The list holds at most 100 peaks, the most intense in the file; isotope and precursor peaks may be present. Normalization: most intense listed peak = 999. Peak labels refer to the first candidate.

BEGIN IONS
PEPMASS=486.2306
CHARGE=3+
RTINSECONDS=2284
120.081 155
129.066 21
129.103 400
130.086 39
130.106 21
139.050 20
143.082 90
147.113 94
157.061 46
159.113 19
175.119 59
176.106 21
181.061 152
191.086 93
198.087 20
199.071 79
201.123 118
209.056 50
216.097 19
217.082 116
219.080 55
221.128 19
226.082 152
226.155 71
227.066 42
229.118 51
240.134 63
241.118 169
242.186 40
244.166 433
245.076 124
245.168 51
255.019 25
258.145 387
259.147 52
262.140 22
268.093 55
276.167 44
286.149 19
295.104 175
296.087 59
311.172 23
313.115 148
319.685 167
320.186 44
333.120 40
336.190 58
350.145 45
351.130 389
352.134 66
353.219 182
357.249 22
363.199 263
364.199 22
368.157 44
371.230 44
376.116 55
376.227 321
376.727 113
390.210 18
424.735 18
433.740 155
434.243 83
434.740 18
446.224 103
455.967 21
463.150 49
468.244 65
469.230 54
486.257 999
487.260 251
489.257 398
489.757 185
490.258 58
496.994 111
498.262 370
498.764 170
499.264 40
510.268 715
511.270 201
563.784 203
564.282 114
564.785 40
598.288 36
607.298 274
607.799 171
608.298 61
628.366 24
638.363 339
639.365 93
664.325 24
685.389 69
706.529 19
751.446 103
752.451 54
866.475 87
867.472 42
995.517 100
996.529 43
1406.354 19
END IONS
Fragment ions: y1 (175.119) | y2 (276.167) | y3 (363.199) | y4 (510.268) | y5 (638.363) | y5^2 (319.685) | y6 (751.446) | y6^2 (376.227) | y7 (866.475) | y7^2 (433.740) | y8 (995.517) | y8^2 (498.262) | y9^2 (563.784) | y10^2 (607.298) | y11^2 (664.325) | y5-17^2 (311.172) | y7-18^2 (424.735) | y8-18^2 (489.257) | y10-18^2 (598.288) | b2-18 (226.082) | b2-17 (227.066) | b3-18 (313.115) | a2 (216.097) | internal SM-28 (191.086) | internal DI-28 (201.123) | internal ED-28 (217.082) | internal SM (219.080) | internal DI (229.118) | internal IK (242.186) | internal ED (245.076) | internal MED (376.116) | internal SMED (463.150) | internal EDIK (486.257) | imm. F (120.081) | y5^2+i (320.186) | y3+i (364.199) | y6^2+i (376.727) | y7^2+i (434.243) | internal EDIK+i (487.260) | y8-18^2+i (489.757) | y8-18^2+2i (490.258) | y8^2+i (498.764) | y8^2+2i (499.264) | y4+i (511.270) | y9^2+i (564.282) | y9^2+2i (564.785) | y10^2+i (607.799) | y10^2+2i (608.298) | y5+i (639.365) | y6+i (752.451) | y7+i (867.472)
Peptide call: ENSMEDIKFSTR, secure
Precursor mass error: +2.5 ppm; Bonds covered: 11 of 11; Residues the ladder does not order: none

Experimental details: The sample is from Homo sapiens. Peptide fragmentation: HCD.